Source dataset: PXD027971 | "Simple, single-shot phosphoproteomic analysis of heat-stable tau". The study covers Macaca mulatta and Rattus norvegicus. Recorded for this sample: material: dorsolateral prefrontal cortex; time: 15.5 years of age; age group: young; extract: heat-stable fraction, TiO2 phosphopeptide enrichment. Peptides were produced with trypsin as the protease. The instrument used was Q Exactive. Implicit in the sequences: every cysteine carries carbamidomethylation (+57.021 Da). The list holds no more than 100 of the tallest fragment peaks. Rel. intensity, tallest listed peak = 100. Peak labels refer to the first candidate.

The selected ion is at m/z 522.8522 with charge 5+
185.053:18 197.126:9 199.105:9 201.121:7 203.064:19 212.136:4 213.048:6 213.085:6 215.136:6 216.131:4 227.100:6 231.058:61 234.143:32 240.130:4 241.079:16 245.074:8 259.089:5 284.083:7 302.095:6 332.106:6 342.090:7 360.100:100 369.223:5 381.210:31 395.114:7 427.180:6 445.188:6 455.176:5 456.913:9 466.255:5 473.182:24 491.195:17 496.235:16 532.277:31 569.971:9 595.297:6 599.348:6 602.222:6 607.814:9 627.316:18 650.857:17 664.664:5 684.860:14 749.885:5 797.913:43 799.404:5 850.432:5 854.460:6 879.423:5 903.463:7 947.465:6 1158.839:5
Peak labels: y2 = 234.143, y3 = 381.210, y4 = 496.235, y5 = 595.297, y8 = 850.432, y9 = 947.465, y12++ = 684.860, y12+++ = 456.913, y14++ = 797.913, y14+++ = 532.277, y15++ = 854.460, y15+++ = 569.971, y17+++ = 627.316, b2 = 231.058, b3 = 360.100, b4 = 473.182, b5 = 602.222, y2-H2O = 216.131, y16-NH3++ = 903.463, b2-H2O = 213.048, b3-H2O = 342.090, b4-H2O = 455.176, a2 = 203.064, a3 = 332.106, a4 = 445.188, PV internal = 197.126, PE-CO internal = 199.105, PE internal = 227.100, EE-H2O internal = 241.079, DE internal = 245.074, EE internal = 259.089, EGD-H2O internal = 284.083, EGD internal = 302.095
Candidate peptides:
1. DDEIEEGDLPEHKRPSAPVDFSK - 99%
Modified residues: none
Precursor error: +0.0 ppm
Share of listed intensity explained: 79%
Bonds covered: 14 of 22
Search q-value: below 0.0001
Organism: Macaca mulatta
Precursor neutral mass: 2609.225 Da
Stretches of unproven order: G7-D8, P10-E11, H12-R14, S16-P18, S22-K23